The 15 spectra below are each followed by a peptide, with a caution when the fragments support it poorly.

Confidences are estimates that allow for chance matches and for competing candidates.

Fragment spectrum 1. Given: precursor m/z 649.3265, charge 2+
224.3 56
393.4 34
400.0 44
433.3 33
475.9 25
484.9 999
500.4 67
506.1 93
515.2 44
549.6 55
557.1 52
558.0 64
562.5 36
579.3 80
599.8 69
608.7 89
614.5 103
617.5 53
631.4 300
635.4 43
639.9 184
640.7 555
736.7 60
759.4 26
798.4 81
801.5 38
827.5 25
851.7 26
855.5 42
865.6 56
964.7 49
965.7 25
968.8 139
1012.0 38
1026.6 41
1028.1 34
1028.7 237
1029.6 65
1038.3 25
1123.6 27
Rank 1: [Acetyl]-VKYETELAM[Oxidation]R
Assignment confidence: fairly confident, 85%
Other contenders: none of these (doubtful, 15%)
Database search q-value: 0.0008; Protein match: Keratin, type I cytoskeletal 18 (KRT18, P05783); Observed mass: 1296.638 Da
Matched peaks: 393.4 y3 | 736.7 y6 | 865.6 y7 | 1028.7 y8 | 515.2 y8++ | 579.3 y9++ | 433.3 b3 | 562.5 b4 | 1123.6 b9 | 617.5 y5-H2O | 506.1 y8-H2O++ or y4 | 640.7 prec-H2O++ | 1029.6 y8 13C

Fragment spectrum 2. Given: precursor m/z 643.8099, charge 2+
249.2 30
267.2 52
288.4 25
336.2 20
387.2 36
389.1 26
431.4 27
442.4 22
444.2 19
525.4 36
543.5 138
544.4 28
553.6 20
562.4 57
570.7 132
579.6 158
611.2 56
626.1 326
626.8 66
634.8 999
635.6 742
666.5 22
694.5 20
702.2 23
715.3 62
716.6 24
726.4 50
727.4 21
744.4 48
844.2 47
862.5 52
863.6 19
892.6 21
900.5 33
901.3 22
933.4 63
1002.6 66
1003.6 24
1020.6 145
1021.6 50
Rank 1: EHSAFGDRPE[Methyl]K
Assignment confidence: fairly confident, 85%
Other contenders: none of these (doubtful, 15%)
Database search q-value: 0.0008; Protein match: Protein transport protein Sec16A (SEC16A, O15027); Observed mass: 1285.605 Da
Matched peaks: 387.2 y3 | 543.5 y4 | 862.5 y7 | 933.4 y8 | 1020.6 y9 | 579.6 y10++ | 267.2 b2 | 744.4 b7 | 900.5 b8 | 525.4 y4-H2O | 1002.6 y9-H2O | 249.2 b2-H2O | 336.2 b3-H2O | 611.2 b6-H2O | 726.4 b7-H2O | 570.7 b10++ or y10-H2O++ | 634.8 prec-H2O++ | 727.4 b7-H2O 13C | 863.6 y7 13C | 901.3 b8 13C | 1021.6 y9 13C

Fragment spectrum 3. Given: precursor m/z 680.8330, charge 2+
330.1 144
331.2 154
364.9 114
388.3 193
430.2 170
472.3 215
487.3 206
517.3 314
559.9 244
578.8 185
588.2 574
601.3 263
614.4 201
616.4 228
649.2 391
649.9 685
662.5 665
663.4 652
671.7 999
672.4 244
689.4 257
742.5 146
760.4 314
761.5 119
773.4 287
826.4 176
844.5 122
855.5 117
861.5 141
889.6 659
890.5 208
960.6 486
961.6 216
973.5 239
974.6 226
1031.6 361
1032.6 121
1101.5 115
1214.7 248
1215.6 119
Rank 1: DAE[Methyl]AAEATAEGALK
Assignment confidence: tentative, 50%
Other contenders: D[Methyl]AEAAEATAEGALK (doubtful, 35%)
Protein match: Nuclear receptor corepressor 2 (NCOR2, Q9Y618); Observed mass: 1359.651 Da
Matched peaks (best match): 331.2 y3 | 388.3 y4 | 517.3 y5 | 689.4 y7 | 760.4 y8 | 889.6 y9 | 960.6 y10 | 1031.6 y11 | 330.1 b3 | 472.3 b5 | 601.3 b6 | 773.4 b8 | 844.5 b9 | 973.5 b10 | 1101.5 b12 | 1214.7 b13 | 742.5 y8-H2O | 578.8 y12-H2O++ | 826.4 b9-H2O | 588.2 y6 or y12++ | 671.7 prec-H2O++ | 761.5 y8 13C | 890.5 y9 13C | 961.6 y10 13C | 1032.6 y11 13C | 1215.6 b13 13C

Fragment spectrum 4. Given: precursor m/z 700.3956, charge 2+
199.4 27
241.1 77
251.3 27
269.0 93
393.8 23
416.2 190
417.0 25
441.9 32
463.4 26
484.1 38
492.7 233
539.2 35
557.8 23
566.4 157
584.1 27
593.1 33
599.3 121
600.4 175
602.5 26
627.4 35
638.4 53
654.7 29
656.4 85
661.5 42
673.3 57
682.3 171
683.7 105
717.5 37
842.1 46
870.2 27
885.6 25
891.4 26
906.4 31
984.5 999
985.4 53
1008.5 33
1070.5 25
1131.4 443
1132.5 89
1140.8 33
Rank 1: [Acetyl]-LLFPAVDDNLLK
Assignment confidence: leaning, 80%
Other contenders: none of these (doubtful, 20%)
Observed mass: 1398.777 Da
Matched peaks: 602.5 y5 | 717.5 y6 | 984.5 y9 | 492.7 y9++ | 1131.4 y10 | 269.0 b2 | 416.2 b3 | 683.7 b6 | 251.3 b2-H2O | 241.1 a2 | 566.4 b5-H2O or y10++ | 417.0 b3 13C | 985.4 y9 13C | 1132.5 y10 13C

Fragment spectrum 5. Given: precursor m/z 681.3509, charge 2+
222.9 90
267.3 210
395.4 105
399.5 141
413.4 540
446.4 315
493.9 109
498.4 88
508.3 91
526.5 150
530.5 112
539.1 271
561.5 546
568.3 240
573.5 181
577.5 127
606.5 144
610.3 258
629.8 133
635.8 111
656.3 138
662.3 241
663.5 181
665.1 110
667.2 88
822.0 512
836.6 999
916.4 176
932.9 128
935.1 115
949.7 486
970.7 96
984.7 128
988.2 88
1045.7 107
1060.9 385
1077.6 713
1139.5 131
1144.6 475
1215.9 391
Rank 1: [Acetyl]-LEQLFQDEVAK
Assignment confidence: fairly confident, 85%
Other contenders: none of these (doubtful, 15%)
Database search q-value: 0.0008; Protein match: Plectin (PLEC, Q15149); Observed mass: 1360.687 Da
Matched peaks: 446.4 y4 | 561.5 y5 | 836.6 y7 | 949.7 y8 | 1077.6 y9 | 413.4 b3 | 526.5 b4 | 916.4 b7 | 1045.7 b8 | 1144.6 b9 | 1215.9 b10 | 267.3 b2-H2O | 395.4 b3-H2O | 508.3 b4-H2O | 498.4 a4

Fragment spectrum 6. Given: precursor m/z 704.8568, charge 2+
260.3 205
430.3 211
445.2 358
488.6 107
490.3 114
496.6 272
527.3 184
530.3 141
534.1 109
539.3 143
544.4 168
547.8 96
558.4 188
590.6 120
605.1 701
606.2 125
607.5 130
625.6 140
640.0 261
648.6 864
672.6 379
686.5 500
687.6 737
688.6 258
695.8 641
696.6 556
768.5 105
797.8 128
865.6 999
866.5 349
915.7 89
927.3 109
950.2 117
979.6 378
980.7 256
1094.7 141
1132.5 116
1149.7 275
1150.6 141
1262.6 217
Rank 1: ISNDNPE[Methyl]EHVLK
Assignment confidence: fairly confident, 85%
Other contenders: ISNDNPEE[Methyl]HVLK (doubtful, 5%)
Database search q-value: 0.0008; Protein match: Activity-dependent neuroprotector homeobox protein (ADNP, Q9H2P0); Observed mass: 1407.699 Da
Matched peaks (best match): 260.3 y2 | 496.6 y4 | 625.6 y5 | 768.5 y6 | 865.6 y7 | 979.6 y8 | 1094.7 y9 | 547.8 y9++ | 605.1 y10++ | 648.6 y11++ | 430.3 b4 | 544.4 b5 | 1149.7 b10 | 1262.6 b11 | 607.5 y5-H2O | 527.3 b5-NH3 | 1132.5 b10-NH3 | 695.8 prec-H2O++ | 866.5 y7 13C | 980.7 y8 13C | 1150.6 b10 13C

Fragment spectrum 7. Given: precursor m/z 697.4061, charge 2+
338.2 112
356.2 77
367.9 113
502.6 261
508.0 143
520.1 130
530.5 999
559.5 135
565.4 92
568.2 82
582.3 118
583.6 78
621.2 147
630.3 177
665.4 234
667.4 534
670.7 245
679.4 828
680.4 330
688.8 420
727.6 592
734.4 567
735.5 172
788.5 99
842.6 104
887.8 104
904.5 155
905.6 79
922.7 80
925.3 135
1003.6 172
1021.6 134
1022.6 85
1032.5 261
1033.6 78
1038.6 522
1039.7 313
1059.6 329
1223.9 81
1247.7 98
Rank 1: [Acetyl]-KGQPVDPASVLLK
Assignment confidence: leaning, 80%
Other contenders: K[Acetyl]GQPVDPASVLLK (doubtful, 10%); none of these (doubtful, 10%)
Protein match: Ataxin-1 (ATXN1, P54253); Observed mass: 1392.798 Da
Matched peaks (best match): 559.5 y5 | 727.6 y7 | 842.6 y8 | 1038.6 y10 | 520.1 y10++ | 1223.9 y12 | 356.2 b3 | 667.4 b6 | 1021.6 b10 | 1247.7 b12 | 338.2 b3-H2O | 904.5 b9-H2O | 1003.6 b10-H2O | 688.8 prec-H2O++ | 1022.6 b10 13C | 1039.7 y10 13C

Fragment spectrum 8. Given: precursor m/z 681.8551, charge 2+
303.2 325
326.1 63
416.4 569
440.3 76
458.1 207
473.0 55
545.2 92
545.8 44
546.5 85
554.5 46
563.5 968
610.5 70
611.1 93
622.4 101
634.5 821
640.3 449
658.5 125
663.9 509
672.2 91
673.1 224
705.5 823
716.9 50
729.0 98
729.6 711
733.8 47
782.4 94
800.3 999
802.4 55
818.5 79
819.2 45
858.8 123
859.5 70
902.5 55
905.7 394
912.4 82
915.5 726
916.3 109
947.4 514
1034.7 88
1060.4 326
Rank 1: [Delta:H(2)C(2)]-AGSSESIAAFIQR
Assignment confidence: fairly confident, 85%
Other contenders: none of these (doubtful, 15%)
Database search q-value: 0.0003; Protein match: Large proline-rich protein BAG6 (BAG6, P46379); Observed mass: 1361.696 Da
Matched peaks: 303.2 y2 | 416.4 y3 | 563.5 y4 | 634.5 y5 | 705.5 y6 | 818.5 y7 | 905.7 y8 | 1034.7 y9 | 458.1 b5 | 545.2 b6 | 658.5 b7 | 729.6 b8 | 800.3 b9 | 947.4 b10 | 1060.4 b11 | 546.5 y4-NH3 | 440.3 b5-H2O | 640.3 b7-H2O | 782.4 b9-H2O | 673.1 prec-H2O++

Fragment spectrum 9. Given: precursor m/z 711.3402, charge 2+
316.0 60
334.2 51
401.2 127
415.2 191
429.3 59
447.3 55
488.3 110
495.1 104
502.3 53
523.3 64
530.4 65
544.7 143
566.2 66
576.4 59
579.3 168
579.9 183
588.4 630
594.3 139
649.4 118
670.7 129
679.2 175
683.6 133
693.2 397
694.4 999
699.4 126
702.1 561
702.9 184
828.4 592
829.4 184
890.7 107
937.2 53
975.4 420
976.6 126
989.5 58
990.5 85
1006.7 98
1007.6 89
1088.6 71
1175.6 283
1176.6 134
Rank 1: no confident match
Observed mass: 1420.666 Da

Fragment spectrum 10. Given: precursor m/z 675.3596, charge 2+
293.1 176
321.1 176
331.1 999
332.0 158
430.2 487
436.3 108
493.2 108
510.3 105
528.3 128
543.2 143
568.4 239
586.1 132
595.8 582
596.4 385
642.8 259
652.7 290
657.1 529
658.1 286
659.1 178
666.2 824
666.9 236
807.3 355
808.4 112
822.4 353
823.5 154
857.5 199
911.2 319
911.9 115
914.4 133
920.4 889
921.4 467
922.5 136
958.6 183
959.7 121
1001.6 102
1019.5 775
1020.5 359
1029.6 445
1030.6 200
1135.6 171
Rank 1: [Delta:H(2)C(2)]-YMATSQVLVPSK
Assignment confidence: fairly confident, 85%
Other contenders: none of these (doubtful, 15%)
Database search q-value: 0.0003; Observed mass: 1348.705 Da
Matched peaks: 331.1 y3 | 430.2 y4 | 543.2 y5 | 857.5 y8 | 958.6 y9 | 1029.6 y10 | 321.1 b2 | 493.2 b4 | 807.3 b7 | 920.4 b8 | 1019.5 b9 | 293.1 a2 | 666.2 prec-H2O++ | 808.4 b7 13C | 921.4 b8 13C | 959.7 y9 13C | 1020.5 b9 13C | 1030.6 y10 13C

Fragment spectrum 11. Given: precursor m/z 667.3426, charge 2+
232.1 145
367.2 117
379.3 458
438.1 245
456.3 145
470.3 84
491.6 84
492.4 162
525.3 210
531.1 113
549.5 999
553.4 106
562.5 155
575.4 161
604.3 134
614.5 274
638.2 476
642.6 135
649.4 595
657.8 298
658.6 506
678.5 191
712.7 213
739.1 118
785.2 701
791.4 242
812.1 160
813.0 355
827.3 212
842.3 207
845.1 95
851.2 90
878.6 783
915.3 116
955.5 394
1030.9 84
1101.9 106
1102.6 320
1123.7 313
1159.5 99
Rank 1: [Delta:H(2)C(2)]-AISSASIEGLM[Oxidation]GR
Assignment confidence: fairly confident, 90%
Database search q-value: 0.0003; Protein match: Nuclear receptor corepressor 2 (NCOR2, Q9Y618); Observed mass: 1332.671 Da
Matched peaks: 232.1 y2 | 379.3 y3 | 492.4 y4 | 549.5 y5 | 678.5 y6 | 791.4 y7 | 878.6 y8 | 1123.7 y11 | 562.5 y11++ | 456.3 b5 | 842.3 b9 | 955.5 b10 | 1102.6 b11 | 1159.5 b12 | 367.2 b4-H2O | 438.1 b5-H2O | 525.3 b6-H2O | 658.6 prec-H2O++

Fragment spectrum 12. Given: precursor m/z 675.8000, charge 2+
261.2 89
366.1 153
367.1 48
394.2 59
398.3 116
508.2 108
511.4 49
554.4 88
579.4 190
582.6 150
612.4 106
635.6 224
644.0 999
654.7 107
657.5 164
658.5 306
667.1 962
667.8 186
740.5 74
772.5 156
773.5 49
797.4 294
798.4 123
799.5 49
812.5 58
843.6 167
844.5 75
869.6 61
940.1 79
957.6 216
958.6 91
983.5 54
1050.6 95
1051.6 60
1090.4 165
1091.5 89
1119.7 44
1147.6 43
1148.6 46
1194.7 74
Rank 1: [Delta:H(2)C(2)]-M[Oxidation]GYNAC[Carbamidomethyl]TLHGGK
Assignment confidence: fairly confident, 85%
Other contenders: none of these (doubtful, 15%)
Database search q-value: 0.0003; Protein match: Probable ATP-dependent RNA helicase DDX23 (DDX23, Q9BUQ8); Observed mass: 1349.585 Da
Matched peaks: 261.2 y3 | 398.3 y4 | 511.4 y5 | 612.4 y6 | 772.5 y7 | 843.6 y8 | 957.6 y9 | 394.2 b3 | 508.2 b4 | 579.4 b5 | 1090.4 b9 | 1147.6 b10 | 366.1 a3 | 812.5 a7 | 1119.7 a10 | 667.1 prec-H2O++ | 773.5 y7 13C | 844.5 y8 13C | 958.6 y9 13C | 1091.5 b9 13C

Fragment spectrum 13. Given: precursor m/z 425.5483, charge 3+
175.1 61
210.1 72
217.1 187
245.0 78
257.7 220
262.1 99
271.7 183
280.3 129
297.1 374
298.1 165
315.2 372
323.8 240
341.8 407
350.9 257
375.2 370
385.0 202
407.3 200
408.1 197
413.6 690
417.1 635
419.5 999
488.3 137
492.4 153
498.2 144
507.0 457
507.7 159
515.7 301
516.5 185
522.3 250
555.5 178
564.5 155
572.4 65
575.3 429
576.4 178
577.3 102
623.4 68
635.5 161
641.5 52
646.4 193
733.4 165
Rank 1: [Delta:H(2)C(2)]-FAC[Carbamidomethyl]HSASLTVR
Assignment confidence: tentative, 50%
Other contenders: none of these (tentative, 50%)
Observed mass: 1273.623 Da
Matched peaks: 175.1 y1 | 375.2 y3 | 488.3 y4 | 575.3 y5 | 646.4 y6 | 323.8 y6++ | 733.4 y7 | 515.7 y9++ | 245.0 b2 | 271.7 b4++ | 315.2 b5++ | 350.9 b6++ | 341.8 b6-H2O++ | 492.4 b9-H2O++ | 217.1 a2 | 419.5 prec-H2O+++ | 576.4 y5 13C

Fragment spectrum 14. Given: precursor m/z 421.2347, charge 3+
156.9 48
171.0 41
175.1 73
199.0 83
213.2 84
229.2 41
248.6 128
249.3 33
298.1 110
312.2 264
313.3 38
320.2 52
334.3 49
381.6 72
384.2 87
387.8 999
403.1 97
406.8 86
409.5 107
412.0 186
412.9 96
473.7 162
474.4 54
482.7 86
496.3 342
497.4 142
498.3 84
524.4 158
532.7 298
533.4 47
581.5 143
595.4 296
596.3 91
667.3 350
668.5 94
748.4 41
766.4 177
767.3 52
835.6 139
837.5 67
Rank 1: TPVEPE[Methyl]VAIHR
Assignment confidence: leaning, 80%
Other contenders: TPVE[Methyl]PEVAIHR (doubtful, 10%)
Protein match: Small ribosomal subunit protein uS10 (RPS20, P60866); Observed mass: 1260.682 Da
Matched peaks (best match): 175.1 y1 | 312.2 y2 | 213.2 y3++ | 496.3 y4 | 248.6 y4++ | 595.4 y5 | 835.6 y7 | 482.7 y8++ | 532.7 y9++ | 387.8 y10+++ | 199.0 b2 | 524.4 b5 | 667.3 b6 | 334.3 b6++ | 766.4 b7 | 384.2 b7++ | 837.5 b8 | 473.7 y8-H2O++ | 748.4 b7-H2O | 298.1 b3 or y5++ | 497.4 y4 13C | 596.3 y5 13C | 668.5 b6 13C | 767.3 b7 13C

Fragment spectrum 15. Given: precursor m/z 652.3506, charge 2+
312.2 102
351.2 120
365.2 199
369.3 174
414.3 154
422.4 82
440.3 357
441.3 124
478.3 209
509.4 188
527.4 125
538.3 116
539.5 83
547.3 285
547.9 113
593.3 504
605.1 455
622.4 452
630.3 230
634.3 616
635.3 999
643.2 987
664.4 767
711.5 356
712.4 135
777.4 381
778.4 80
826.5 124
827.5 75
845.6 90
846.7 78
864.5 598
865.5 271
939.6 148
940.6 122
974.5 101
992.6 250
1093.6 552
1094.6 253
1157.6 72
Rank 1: [Delta:H(2)C(2)]-AITGASLADIM[Oxidation]AK
Assignment confidence: fairly confident, 90%
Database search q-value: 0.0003; Protein match: Large ribosomal subunit protein eL24 (RPL24, P83731); Observed mass: 1302.687 Da
Matched peaks: 365.2 y3 | 478.3 y4 | 593.3 y5 | 664.4 y6 | 777.4 y7 | 864.5 y8 | 992.6 y10 | 1093.6 y11 | 547.3 y11++ | 312.2 b3 | 369.3 b4 | 440.3 b5 | 527.4 b6 | 711.5 b8 | 826.5 b9 | 939.6 b10 | 1157.6 b12 | 974.5 y10-H2O | 538.3 y11-H2O++ | 351.2 b4-H2O | 422.4 b5-H2O | 509.4 b6-H2O | 622.4 b7-H2O | 643.2 prec-H2O++ | 441.3 b5 13C | 712.4 b8 13C | 778.4 y7 13C | 827.5 b9 13C | 865.5 y8 13C | 1094.6 y11 13C

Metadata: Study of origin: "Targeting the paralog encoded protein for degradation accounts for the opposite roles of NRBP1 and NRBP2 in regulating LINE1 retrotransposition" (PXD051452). Sample species: Homo sapiens. Proteolysis was carried out with trypsin. The fragment scans are low resolution (about ±0.5 m/z).